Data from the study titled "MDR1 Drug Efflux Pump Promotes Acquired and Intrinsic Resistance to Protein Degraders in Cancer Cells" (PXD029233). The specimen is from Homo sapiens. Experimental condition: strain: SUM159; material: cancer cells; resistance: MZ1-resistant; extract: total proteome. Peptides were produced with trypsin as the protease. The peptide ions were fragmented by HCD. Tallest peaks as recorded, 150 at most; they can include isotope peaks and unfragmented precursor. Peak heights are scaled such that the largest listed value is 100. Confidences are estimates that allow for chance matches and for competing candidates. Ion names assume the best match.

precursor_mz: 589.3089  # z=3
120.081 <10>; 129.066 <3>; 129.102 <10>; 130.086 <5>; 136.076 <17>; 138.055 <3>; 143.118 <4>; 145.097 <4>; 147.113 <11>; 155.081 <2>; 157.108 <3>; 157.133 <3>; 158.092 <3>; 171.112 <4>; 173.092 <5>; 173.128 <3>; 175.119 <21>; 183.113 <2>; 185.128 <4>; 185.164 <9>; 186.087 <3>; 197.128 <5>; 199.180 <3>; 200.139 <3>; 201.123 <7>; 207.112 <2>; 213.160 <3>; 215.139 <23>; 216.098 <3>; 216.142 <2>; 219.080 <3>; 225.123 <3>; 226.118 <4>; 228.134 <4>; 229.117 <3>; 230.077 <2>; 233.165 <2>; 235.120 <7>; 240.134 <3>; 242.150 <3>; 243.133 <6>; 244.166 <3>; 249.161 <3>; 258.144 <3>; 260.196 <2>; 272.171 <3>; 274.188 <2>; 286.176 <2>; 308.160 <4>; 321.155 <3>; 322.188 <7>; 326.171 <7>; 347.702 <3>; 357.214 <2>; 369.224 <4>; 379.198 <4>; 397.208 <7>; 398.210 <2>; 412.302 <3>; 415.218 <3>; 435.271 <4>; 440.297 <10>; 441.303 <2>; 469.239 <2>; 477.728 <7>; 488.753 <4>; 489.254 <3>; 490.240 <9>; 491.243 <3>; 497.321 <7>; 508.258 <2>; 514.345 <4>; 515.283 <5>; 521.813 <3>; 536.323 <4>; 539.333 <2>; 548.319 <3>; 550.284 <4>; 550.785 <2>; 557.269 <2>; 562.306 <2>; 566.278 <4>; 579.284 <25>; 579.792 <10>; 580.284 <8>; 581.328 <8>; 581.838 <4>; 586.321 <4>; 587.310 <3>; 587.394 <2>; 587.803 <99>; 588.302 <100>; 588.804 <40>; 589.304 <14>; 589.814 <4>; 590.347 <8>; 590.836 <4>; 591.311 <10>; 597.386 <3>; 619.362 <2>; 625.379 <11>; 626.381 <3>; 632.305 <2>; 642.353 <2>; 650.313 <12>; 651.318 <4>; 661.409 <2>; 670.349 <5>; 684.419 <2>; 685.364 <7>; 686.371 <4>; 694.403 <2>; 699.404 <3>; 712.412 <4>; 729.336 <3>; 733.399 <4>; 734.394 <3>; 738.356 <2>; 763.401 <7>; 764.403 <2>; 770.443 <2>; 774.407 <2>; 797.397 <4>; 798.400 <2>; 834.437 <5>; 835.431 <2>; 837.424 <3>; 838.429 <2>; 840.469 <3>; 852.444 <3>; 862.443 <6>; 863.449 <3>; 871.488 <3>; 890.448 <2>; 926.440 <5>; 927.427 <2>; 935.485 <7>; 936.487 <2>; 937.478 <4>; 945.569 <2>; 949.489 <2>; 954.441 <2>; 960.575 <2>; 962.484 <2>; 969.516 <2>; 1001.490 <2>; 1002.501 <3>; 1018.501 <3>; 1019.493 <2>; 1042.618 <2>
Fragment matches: 175.119 = y1 | 589.304 = prec 3+ | 625.379 = b6 | 120.081 = imm. F | 440.297 = b4 | 322.188 = y2 | 497.321 = b5 | 862.443 = y7-CH4SO | 926.440 = y7 | 797.397 = y6 | 712.412 = b7 | 435.271 = y3 | 733.399 = y6-CH4SO | 536.323 = y4 | 347.702 = b7-H2O 2+ | 626.381 = b6 isotope | 412.302 = a4 | 840.469 = b8 | 158.092 = y1-NH3 | 597.386 = a6 | 157.108 = y1-H2O | 863.449 = y7-CH4SO isotope | 249.161 = b5 2+ | 694.403 = b7-H2O | 969.516 = b9 | 684.419 = a7 | 798.400 = y6 isotope | 441.303 = b4 isotope
Ranking:
* RLGIGQSQEM[Oxidation]NTLFR: 99%
Modifications: oxidation on M10; Elemental formula: C74H124N24O24S; Calculated monoisotopic mass: 1764.8941 Da; Share of listed intensity explained: 17%; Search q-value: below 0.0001; Neutral mass: 1764.905 Da; Residues whose order the peaks leave open: R1-I4, M10-N11